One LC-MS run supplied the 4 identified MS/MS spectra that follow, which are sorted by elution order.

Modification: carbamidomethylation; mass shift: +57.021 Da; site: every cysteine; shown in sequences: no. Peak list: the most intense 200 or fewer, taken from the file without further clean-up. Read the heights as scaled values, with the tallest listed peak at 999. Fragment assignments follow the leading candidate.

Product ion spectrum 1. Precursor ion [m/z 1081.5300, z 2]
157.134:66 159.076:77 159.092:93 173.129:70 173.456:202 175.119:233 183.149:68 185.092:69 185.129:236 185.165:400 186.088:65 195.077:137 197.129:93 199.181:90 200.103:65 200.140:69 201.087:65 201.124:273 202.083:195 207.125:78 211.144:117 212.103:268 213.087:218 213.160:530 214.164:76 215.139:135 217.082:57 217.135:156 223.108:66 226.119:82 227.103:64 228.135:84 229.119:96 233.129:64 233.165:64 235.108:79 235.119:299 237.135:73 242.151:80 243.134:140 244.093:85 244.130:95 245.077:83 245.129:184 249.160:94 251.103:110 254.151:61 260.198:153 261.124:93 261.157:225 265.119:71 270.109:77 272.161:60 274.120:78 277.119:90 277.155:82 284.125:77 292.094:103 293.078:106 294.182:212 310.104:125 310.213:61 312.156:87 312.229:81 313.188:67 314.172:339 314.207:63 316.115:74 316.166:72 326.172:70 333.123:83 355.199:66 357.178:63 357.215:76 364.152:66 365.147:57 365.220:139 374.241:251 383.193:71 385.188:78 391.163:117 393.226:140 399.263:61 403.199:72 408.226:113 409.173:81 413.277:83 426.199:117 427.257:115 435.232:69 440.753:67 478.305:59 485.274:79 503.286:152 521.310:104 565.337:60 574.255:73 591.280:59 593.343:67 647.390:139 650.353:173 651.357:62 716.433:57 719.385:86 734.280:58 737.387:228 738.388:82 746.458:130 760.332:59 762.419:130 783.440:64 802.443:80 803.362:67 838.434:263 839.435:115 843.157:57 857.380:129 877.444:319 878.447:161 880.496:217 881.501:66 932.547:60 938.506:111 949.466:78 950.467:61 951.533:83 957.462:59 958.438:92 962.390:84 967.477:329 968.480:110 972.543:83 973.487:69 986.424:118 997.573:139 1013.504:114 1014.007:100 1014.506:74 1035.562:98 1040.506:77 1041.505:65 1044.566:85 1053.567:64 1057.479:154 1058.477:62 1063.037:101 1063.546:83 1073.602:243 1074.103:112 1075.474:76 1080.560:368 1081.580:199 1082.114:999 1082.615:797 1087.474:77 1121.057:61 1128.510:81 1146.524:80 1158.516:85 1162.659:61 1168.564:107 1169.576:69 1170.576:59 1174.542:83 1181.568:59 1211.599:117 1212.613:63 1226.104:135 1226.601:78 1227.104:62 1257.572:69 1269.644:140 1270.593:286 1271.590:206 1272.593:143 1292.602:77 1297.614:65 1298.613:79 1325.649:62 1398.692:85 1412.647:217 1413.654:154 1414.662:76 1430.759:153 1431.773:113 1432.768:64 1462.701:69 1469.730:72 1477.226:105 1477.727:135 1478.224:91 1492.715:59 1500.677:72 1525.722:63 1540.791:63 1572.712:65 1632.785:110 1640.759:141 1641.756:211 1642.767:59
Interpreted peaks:
ion	m/z
y2-NH3	244.130
a2	251.103
y2	261.157
y3	408.226
y4	521.310
b6	762.419
b7	877.444
b7 isotope	878.447
b8	1040.506
b8 isotope	1041.505
b9	1168.564
b9 isotope	1169.576
b9 2nd isotope	1170.576
b10	1297.614
b10 isotope	1298.613
b11	1412.647
b11 isotope	1413.654
b11 2nd isotope	1414.662
b12	1525.722
b13	1640.759
b13 isotope	1641.756
b13 2nd isotope	1642.767
Assignment: DYRLTLDYQEDLDLFNK with an M+1 precursor
Certainty: 0.85
Calculated monoisotopic mass: 2160.0375 Da | Matched intensity: 11% | Observed mass: 2161.045 Da (M+1 peak)

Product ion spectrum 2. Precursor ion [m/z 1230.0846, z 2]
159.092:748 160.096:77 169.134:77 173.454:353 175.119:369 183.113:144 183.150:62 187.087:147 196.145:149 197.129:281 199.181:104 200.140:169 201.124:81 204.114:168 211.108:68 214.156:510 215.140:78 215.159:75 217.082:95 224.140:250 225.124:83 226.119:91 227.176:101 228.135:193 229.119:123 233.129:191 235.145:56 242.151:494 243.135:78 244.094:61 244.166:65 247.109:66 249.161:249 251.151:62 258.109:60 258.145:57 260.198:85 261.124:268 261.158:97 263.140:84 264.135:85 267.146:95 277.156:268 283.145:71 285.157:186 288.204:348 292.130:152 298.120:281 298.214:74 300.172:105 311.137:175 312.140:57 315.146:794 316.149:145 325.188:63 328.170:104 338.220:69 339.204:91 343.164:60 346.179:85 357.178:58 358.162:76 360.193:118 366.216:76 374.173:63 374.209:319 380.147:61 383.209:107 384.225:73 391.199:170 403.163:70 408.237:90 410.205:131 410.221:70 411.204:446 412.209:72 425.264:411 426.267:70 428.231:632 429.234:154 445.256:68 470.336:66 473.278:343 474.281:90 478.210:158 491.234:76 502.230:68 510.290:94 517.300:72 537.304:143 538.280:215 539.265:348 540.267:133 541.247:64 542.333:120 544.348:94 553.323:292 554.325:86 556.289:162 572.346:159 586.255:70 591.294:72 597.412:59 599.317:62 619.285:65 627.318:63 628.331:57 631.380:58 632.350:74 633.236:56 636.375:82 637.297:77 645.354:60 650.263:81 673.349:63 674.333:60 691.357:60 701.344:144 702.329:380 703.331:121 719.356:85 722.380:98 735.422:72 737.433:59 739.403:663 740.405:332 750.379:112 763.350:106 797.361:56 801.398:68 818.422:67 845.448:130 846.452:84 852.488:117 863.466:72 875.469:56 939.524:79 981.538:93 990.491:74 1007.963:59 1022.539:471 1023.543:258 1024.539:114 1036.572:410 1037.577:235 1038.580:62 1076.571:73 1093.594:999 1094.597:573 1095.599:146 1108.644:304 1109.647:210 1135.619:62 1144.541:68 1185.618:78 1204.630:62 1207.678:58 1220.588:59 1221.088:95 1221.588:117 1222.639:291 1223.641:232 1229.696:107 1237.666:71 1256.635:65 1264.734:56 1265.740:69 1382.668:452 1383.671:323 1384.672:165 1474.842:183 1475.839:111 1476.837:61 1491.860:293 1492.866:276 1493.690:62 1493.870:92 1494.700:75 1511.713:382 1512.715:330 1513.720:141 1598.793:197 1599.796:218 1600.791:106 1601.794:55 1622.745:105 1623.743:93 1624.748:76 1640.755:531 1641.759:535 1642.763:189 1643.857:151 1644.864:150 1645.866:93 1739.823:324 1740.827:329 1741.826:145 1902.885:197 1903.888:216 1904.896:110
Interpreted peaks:
ion	m/z
Imm-W	159.092
Imm-W isotope	160.096
y1	175.119
int. SI-H2O	183.113
int. SI	201.124
int. VE-H2O	211.108
a2	214.156
a2 isotope	215.159
b2-H2O	224.140
b2-NH3	225.124
int. VE	229.119
int. YV-CO	235.145
b2	242.151
int. HL	251.151
int. YV	263.140
int. QY-CO	264.135
y2	288.204
int. QY	292.130
int. LW	300.172
int. WQ	315.146
int. WQ isotope	316.149
int. VEE	358.162
int. QYV	391.199
y3-NH3	408.237
b3-H2O	410.221
b3-NH3	411.204
b3-NH3 isotope	412.209
y3	425.264
y3 isotope	426.267
b3	428.231
b3 isotope	429.234
int. WQY	478.210
b4-H2O	538.280
b4-NH3	539.265
b4-NH3 isotope	540.267
y4	553.323
y4 isotope	554.325
b4	556.289
int. LWQY	591.294
a5	691.357
b5-H2O	701.344
b5-NH3	702.329
b5-NH3 isotope	703.331
b5	719.356
y5-NH3	722.380
y5	739.403
y5 isotope	740.405
b6-NH3	801.398
b6	818.422
y6	852.488
y7	939.524
y8	1036.572
y8 isotope	1037.577
y8 2nd isotope	1038.580
y9-NH3	1076.571
y9	1093.594
y9 isotope	1094.597
y9 2nd isotope	1095.599
y10-H2O	1204.630
precursor-H2O++	1220.588
precursor-H2O++ isotope	1221.088
precursor-H2O++ 2nd isotope	1221.588
y10	1222.639
y10 isotope	1223.641
y11	1382.668
y11 isotope	1383.671
y11 2nd isotope	1384.672
y12-H2O	1493.690
y12-H2O isotope	1494.700
y12	1511.713
y12 isotope	1512.715
y12 2nd isotope	1513.720
y13-H2O	1622.745
y13-H2O isotope	1623.743
y13-H2O 2nd isotope	1624.748
y13	1640.755
y13 isotope	1641.759
y13 2nd isotope	1642.763
y14	1739.823
y14 isotope	1740.827
y14 2nd isotope	1741.826
y15	1902.885
y15 isotope	1903.888
y15 2nd isotope	1904.896
Assignment: QLWQYVEECEGPSIWQHLR with an M+1 precursor
Certainty: 0.99
Calculated monoisotopic mass: 2457.1536 Da | Matched intensity: 58% | Observed mass: 2458.155 Da (M+1 peak)

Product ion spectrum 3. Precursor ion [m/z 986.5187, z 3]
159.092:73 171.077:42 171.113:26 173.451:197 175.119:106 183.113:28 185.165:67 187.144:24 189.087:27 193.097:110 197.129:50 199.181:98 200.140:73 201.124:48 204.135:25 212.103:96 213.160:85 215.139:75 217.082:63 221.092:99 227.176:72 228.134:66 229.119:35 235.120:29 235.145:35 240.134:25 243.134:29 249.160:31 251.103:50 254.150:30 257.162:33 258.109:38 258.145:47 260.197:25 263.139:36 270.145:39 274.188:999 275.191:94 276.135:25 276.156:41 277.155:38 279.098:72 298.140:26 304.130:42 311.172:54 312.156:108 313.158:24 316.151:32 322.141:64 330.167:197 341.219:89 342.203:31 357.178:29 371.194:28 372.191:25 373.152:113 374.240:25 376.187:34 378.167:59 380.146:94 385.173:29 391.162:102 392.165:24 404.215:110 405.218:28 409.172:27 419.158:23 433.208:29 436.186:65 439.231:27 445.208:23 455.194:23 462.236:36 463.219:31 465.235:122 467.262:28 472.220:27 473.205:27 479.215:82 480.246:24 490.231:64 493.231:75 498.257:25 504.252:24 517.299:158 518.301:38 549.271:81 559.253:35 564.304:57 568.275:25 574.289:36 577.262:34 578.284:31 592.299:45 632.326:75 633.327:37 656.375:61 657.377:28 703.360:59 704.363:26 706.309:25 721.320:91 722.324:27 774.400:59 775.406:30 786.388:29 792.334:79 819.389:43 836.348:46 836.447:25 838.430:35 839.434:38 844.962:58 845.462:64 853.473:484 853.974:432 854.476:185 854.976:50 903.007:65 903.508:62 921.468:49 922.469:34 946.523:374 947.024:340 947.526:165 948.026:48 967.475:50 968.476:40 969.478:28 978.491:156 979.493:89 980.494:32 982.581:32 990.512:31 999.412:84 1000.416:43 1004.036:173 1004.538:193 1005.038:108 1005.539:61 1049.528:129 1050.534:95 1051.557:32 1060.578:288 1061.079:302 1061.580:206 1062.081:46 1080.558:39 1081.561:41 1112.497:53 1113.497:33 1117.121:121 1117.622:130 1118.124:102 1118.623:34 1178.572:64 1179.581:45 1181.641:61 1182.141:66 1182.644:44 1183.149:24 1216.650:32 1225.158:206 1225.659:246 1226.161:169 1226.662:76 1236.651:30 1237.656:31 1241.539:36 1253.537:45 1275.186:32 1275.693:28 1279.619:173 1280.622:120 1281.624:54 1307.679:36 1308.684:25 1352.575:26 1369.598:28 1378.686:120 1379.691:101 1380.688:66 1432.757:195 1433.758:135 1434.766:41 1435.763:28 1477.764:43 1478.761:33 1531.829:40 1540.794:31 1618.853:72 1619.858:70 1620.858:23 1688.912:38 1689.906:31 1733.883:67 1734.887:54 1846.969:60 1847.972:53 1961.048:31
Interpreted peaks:
ion	m/z
int. TS-H2O	171.077
int. GL	171.113
y1	175.119
int. TS	189.087
a2	193.097
int. VP	197.129
int. IL-CO	199.181
int. VQ-CO	200.140
int. LD-CO	201.124
int. EI-CO	215.139
int. SE	217.082
b2	221.092
int. IL	227.176
int. VQ	228.134
int. LD	229.119
int. EI	243.134
int. VPG	254.150
y2-NH3	257.162
int. QE	258.109
y2	274.188
y2 isotope	275.191
int. VSE-H2O	298.140
b3-H2O	304.130
int. SEI-H2O	312.156
int. SEI-H2O isotope	313.158
int. VSE	316.151
b3	322.141
int. SEI	330.167
int. ILD	342.203
int. VQE	357.178
y3-NH3	372.191
b4-H2O	391.162
b4-H2O isotope	392.165
b4	409.172
int. PGVNV	467.262
b5-H2O	490.231
b6-H2O	577.262
y6	656.375
y6 isotope	657.377
b7-H2O	706.309
b8-H2O	819.389
y16-NH3++	844.962
y16-NH3++ isotope	845.462
y16++	853.473
y16++ isotope	853.974
y16++ 2nd isotope	854.476
y16++ 3rd isotope	854.976
y17++	903.007
y17++ isotope	903.508
y18++	946.523
y18++ isotope	947.024
y18++ 2nd isotope	947.526
y18++ 3rd isotope	948.026
y9	982.581
y19++	1004.036
y19++ isotope	1004.538
y19++ 2nd isotope	1005.038
y19++ 3rd isotope	1005.539
y20++	1060.578
y20++ isotope	1061.079
y20++ 2nd isotope	1061.580
y20++ 3rd isotope	1062.081
y21++	1117.121
y21++ isotope	1117.622
y21++ 2nd isotope	1118.124
y21++ 3rd isotope	1118.623
y22++	1181.641
y22++ isotope	1182.141
y22++ 2nd isotope	1182.644
y22++ 3rd isotope	1183.149
y23-NH3++	1216.650
y23++	1225.158
y23++ isotope	1225.659
y23++ 2nd isotope	1226.161
y23++ 3rd isotope	1226.662
y16-NH3	1688.912
y16-NH3 isotope	1689.906
Assignment: GYTSVSEILDSVPGVNVQEGLRPAVDVR with an M+1 precursor
Certainty: 0.99
Calculated monoisotopic mass: 2955.5302 Da | Matched intensity: 56% | Observed mass: 2956.534 Da (M+1 peak)

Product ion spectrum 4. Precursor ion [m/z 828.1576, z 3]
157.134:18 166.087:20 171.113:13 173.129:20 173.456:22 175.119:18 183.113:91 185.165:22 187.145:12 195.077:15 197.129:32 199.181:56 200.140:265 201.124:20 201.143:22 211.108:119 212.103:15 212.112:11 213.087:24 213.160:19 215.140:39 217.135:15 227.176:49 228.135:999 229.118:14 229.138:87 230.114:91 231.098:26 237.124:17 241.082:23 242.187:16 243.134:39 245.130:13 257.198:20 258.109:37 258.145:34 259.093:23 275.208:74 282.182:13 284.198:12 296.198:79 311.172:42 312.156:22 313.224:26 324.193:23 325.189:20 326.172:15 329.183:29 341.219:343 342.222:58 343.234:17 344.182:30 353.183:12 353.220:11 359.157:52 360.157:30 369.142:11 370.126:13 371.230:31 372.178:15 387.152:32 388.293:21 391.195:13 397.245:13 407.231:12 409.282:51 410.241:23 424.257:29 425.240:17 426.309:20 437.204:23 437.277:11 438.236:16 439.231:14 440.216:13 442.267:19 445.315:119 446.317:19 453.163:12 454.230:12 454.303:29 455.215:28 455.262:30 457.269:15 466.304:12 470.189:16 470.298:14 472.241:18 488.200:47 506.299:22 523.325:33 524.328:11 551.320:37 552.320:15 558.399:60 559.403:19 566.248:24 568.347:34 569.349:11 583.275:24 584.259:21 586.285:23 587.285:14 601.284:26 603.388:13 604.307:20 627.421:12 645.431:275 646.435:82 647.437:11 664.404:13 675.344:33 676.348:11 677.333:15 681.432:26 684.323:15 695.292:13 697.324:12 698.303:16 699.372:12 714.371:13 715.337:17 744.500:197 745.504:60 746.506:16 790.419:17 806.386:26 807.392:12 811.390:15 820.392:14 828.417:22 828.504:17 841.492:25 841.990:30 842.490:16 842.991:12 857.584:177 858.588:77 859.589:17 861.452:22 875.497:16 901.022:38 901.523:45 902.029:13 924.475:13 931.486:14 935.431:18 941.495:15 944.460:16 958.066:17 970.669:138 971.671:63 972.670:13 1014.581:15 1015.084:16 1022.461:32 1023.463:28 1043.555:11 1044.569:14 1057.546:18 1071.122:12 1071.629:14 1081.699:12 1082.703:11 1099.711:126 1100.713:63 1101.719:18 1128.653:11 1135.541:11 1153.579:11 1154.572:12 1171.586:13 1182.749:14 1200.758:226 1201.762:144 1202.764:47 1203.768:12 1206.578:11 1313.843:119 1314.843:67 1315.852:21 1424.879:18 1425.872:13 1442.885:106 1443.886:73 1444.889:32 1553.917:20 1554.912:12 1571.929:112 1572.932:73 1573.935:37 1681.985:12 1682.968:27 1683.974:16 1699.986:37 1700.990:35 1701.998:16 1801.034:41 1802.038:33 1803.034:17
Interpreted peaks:
ion	m/z
int. LG	171.113
int. SL-CO	173.129
int. SL-H2O	183.113
int. LV-CO	185.165
int. LT-CO	187.145
int. LT-H2O	197.129
int. IL-CO	199.181
a2	200.140
int. SL	201.124
a2 isotope	201.143
b2-NH3	211.108
int. TQ-H2O	212.103
b2-NH3 isotope	212.112
int. TE-H2O	213.087
int. LV	213.160
int. LT	215.140
int. IL	227.176
b2	228.135
b2 isotope	229.138
int. TQ	230.114
int. TE	231.098
int. EE-H2O	241.082
int. LK	242.187
int. EL	243.134
y2-H2O	257.198
int. QE	258.109
int. SLG	258.145
int. EE	259.093
y2	275.208
int. LGL	284.198
int. NLT-H2O	311.172
a3	313.224
b3-NH3	324.193
int. ELT-H2O	326.172
int. NLT	329.183
b3	341.219
b3 isotope	342.222
int. ELT	344.182
int. TQE	359.157
int. QEE-H2O	369.142
int. SLGL	371.230
int. EEL	372.178
int. QEE	387.152
y3	388.293
a4	426.309
b4-NH3	437.277
int. LNLT	442.267
y4	445.315
y4 isotope	446.317
b4	454.303
int. NILN	455.262
int. LTEL	457.269
int. LTQE	472.241
int. TQEE	488.200
b5-NH3	551.320
b5-NH3 isotope	552.320
y5	558.399
y5 isotope	559.403
b5	568.347
b5 isotope	569.349
y6-H2O	627.421
y6	645.431
y6 isotope	646.435
y6 2nd isotope	647.437
b6-NH3	664.404
b6	681.432
y7	744.500
y7 isotope	745.504
y7 2nd isotope	746.506
y15-H2O++	841.492
y15-NH3++	841.990
y15-NH3++ isotope	842.490
y15-NH3++ 2nd isotope	842.991
y8	857.584
y8 isotope	858.588
y8 2nd isotope	859.589
y16++	901.022
y16++ isotope	901.523
y16++ 2nd isotope	902.029
y9	970.669
y9 isotope	971.671
y9 2nd isotope	972.670
y18++	1014.581
y18++ isotope	1015.084
y19++	1071.122
y19++ isotope	1071.629
y10-H2O	1081.699
y10-H2O isotope	1082.703
y10	1099.711
y10 isotope	1100.713
y10 2nd isotope	1101.719
y11-H2O	1182.749
y11	1200.758
y11 isotope	1201.762
y11 2nd isotope	1202.764
y11 3rd isotope	1203.768
y12	1313.843
y12 isotope	1314.843
y12 2nd isotope	1315.852
y13-H2O	1424.879
y13-H2O isotope	1425.872
y13	1442.885
y13 isotope	1443.886
y13 2nd isotope	1444.889
y14-H2O	1553.917
y14-H2O isotope	1554.912
y14	1571.929
y14 isotope	1572.932
y14 2nd isotope	1573.935
y15-H2O	1681.985
y15-NH3	1682.968
y15-NH3 isotope	1683.974
y15	1699.986
y15 isotope	1700.990
y15 2nd isotope	1701.998
y16	1801.034
y16 isotope	1802.038
y16 2nd isotope	1803.034
Assignment: INILNLTQEELTELLVSLGLKK with an M+1 precursor
Certainty: 0.99
Calculated monoisotopic mass: 2480.4465 Da | Matched intensity: 81% | Observed mass: 2481.451 Da (M+1 peak)

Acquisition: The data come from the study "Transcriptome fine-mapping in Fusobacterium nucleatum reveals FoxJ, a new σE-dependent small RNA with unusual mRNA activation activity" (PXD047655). The sample material stems from Fusobacterium nucleatum subsp. nucleatum ATCC 23726. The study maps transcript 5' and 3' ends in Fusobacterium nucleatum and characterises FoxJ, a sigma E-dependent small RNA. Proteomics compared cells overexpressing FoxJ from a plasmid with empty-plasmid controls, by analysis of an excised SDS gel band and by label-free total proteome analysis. Recorded for this sample: strain: ATCC 23726; material: cells; genome: NZ_CP028109.1. Protease: trypsin. Instrument: Orbitrap Fusion (fragmentation by HCD).